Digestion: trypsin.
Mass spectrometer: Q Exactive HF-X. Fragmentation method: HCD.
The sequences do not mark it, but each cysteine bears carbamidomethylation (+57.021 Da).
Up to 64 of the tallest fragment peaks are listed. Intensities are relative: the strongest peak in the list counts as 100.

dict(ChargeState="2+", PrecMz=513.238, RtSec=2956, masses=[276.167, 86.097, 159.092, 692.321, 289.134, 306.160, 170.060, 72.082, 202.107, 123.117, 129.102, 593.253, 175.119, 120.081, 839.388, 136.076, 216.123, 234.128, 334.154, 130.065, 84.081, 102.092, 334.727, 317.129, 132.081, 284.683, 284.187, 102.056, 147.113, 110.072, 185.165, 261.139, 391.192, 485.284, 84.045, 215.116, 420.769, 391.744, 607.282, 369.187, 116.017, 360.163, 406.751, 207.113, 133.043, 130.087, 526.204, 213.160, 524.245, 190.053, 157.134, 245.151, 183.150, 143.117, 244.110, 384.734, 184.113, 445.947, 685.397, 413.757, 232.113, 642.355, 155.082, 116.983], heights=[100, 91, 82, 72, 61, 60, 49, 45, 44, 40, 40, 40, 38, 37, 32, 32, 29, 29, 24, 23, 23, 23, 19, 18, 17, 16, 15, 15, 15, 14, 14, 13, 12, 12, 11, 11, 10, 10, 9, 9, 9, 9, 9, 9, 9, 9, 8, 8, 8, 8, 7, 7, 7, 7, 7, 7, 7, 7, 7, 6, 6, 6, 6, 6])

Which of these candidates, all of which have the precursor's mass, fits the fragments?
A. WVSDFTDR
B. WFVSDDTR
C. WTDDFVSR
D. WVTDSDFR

Choice B (WFVSDDTR). Counting the matched b and y ions gives 3 for A, 7 for B, 2 for C and 3 for D.

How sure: 99%
Ions assigned: Imm-V = 72.082, Imm-F = 120.081, Imm-W = 159.092, y1 = 175.119, y2 = 276.167, a2 = 306.160, b2 = 334.154, y3 = 391.192, y5 = 593.253, y6 = 692.321, y7 = 839.388